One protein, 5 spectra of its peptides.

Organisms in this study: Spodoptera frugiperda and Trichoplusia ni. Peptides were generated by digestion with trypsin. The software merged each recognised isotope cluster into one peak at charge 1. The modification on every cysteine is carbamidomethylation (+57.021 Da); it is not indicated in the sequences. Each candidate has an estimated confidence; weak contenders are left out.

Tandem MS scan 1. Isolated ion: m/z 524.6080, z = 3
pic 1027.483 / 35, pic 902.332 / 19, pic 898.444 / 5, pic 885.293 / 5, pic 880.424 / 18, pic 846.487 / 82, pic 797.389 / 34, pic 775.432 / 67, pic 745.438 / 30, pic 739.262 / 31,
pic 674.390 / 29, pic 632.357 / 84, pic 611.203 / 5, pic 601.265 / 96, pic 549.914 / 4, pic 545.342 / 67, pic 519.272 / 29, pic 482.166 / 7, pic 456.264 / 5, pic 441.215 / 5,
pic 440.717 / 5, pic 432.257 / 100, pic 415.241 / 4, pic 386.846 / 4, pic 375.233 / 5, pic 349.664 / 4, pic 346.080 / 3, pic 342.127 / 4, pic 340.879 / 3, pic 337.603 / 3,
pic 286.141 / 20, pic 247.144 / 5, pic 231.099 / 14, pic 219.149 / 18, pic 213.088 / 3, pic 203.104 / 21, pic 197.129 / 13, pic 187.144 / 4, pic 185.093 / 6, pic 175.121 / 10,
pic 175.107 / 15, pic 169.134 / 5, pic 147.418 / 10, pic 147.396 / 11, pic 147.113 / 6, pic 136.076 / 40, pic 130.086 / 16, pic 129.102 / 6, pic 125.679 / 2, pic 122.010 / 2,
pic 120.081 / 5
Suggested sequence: KPDEMPVTELGSIR, 99%
Fragment annotation: 169.134 is internal PV-CO, 175.121 is y1, 185.093 is internal PD-CO, 197.129 is internal PV, 203.104 is internal TE-CO, 213.088 is internal PD, 231.099 is internal TE, 349.664 is b6²⁺, 375.233 is y3, 432.257 is y4, 440.717 is b8-H2O²⁺, 441.215 is b8-NH3²⁺, 545.342 is y5, 601.265 is b5, 674.390 is y6, 775.432 is y7, 797.389 is b7, 880.424 is b8-H2O, 898.444 is b8, 1027.483 is b9

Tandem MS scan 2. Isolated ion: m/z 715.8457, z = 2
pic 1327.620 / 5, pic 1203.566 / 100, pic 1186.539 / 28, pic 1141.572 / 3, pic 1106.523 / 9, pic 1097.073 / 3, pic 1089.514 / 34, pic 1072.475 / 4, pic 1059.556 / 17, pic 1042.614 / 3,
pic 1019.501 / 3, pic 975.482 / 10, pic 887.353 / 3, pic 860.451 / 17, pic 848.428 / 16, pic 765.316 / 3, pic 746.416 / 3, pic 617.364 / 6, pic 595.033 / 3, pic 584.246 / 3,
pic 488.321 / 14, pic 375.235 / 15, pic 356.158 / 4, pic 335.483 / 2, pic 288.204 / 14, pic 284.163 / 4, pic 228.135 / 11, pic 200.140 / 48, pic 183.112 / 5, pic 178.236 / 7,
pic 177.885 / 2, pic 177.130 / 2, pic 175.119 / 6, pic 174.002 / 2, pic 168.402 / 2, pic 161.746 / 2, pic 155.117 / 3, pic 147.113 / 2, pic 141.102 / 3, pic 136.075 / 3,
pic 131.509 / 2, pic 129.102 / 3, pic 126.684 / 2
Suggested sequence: NINNDNEEISLR, 99%
Fragment annotation: 175.119 is y1, 200.140 is a2, 228.135 is b2, 288.204 is y2, 375.235 is y3, 488.321 is y4, 617.364 is y5, 860.451 is y7, 975.482 is y8, 1089.514 is y9, 1186.539 is y10-NH3, 1203.566 is y10

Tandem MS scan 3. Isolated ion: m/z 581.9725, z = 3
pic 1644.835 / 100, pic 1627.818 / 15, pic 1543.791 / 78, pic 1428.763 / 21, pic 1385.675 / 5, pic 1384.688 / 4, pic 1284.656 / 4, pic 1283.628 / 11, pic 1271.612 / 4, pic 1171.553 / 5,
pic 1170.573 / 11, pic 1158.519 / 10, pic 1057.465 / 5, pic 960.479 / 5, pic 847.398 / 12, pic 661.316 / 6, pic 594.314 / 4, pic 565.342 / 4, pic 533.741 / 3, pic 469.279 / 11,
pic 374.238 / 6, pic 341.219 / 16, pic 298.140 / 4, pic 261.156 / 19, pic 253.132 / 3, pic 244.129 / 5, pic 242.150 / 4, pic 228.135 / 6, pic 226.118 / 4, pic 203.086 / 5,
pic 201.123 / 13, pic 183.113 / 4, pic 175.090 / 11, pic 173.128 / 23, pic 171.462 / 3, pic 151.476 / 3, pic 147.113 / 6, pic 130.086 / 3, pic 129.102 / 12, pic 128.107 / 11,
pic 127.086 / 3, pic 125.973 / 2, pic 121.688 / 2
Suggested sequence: VTDLQDRWNELLNK, 99%
Fragment annotation: 129.102 is y1-H2O, 130.086 is y1-NH3, 147.113 is y1, 173.128 is a2, 183.113 is b2-H2O, 201.123 is b2, 228.135 is internal LN, 242.150 is internal LQ, 244.129 is y2-NH3, 261.156 is y2, 298.140 is b3-H2O, 341.219 is internal LLN, 374.238 is y3, 594.314 is y9²⁺, 1428.763 is y11, 1543.791 is y12, 1627.818 is y13-NH3, 1644.835 is y13

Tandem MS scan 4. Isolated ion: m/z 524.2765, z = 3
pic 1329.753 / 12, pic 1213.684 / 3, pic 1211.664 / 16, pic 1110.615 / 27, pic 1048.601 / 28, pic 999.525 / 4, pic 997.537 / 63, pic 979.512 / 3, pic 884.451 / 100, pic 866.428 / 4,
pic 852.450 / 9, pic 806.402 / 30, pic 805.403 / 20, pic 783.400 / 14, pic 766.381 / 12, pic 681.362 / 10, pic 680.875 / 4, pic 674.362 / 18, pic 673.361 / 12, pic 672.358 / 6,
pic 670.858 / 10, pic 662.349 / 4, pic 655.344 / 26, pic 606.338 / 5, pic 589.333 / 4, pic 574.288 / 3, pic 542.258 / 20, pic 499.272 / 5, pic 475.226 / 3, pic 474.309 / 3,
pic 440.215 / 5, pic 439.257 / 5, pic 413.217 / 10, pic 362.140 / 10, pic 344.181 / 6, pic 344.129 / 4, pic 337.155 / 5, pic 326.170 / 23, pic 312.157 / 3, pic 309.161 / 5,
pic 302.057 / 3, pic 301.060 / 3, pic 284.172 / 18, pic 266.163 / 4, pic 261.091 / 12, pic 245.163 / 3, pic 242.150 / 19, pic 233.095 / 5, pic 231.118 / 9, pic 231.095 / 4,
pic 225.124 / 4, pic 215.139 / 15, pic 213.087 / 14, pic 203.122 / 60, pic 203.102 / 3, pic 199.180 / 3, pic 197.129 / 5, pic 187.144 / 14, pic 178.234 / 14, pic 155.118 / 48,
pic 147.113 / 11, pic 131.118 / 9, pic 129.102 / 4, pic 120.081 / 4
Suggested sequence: VMETLLTQIEEHK, 99%
Fragment annotation: 129.102 is y1-H2O, 147.113 is y1, 187.144 is internal TL-CO, 197.129 is internal TL-H2O, 203.122 is a2, 215.139 is internal TL, 231.118 is b2, 233.095 is internal ME-CO, 242.150 is internal QI, 261.091 is internal ME, 266.163 is y2-H2O, 284.172 is y2, 326.170 is internal ETL-H2O, 344.129 is internal MET-H2O, 344.181 is internal ETL, 362.140 is internal MET, 413.217 is y3, 475.226 is internal METL, 499.272 is y8²⁺, 542.258 is y4, 574.288 is b5, 606.338 is y10²⁺, 655.344 is y5, 662.349 is y11-NH3²⁺, 670.858 is y11²⁺, 766.381 is y6-NH3, 783.400 is y6, 866.428 is y7-H2O, 884.451 is y7, 979.512 is y8-H2O, 997.537 is y8, 1110.615 is y9, 1211.664 is y10

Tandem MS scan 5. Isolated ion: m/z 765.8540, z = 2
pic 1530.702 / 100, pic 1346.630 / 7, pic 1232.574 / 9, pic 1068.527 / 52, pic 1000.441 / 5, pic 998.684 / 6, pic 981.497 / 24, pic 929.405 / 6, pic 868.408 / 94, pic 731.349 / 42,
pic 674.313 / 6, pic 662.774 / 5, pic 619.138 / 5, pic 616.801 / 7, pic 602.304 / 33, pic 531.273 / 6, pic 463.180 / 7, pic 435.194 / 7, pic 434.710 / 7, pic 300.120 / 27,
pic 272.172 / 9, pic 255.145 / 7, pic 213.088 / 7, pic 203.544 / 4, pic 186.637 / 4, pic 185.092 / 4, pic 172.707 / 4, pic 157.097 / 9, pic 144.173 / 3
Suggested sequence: SPDYSLHEAMQPR, 99%
Fragment annotation: 157.097 is a2, 185.092 is b2, 213.088 is internal PD, 255.145 is y2-NH3, 272.172 is y2, 300.120 is b3, 434.710 is y7²⁺, 463.180 is b4, 531.273 is y4, 602.304 is y5, 731.349 is y6, 868.408 is y7, 929.405 is b8, 981.497 is y8, 1000.441 is b9, 1068.527 is y9, 1346.630 is y11, 1530.702 is prec

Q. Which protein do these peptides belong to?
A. Uncharacterized protein LOC113494126 isoform X1 (LOC113494126, A0A7E5VIJ3, Trichoplusia ni).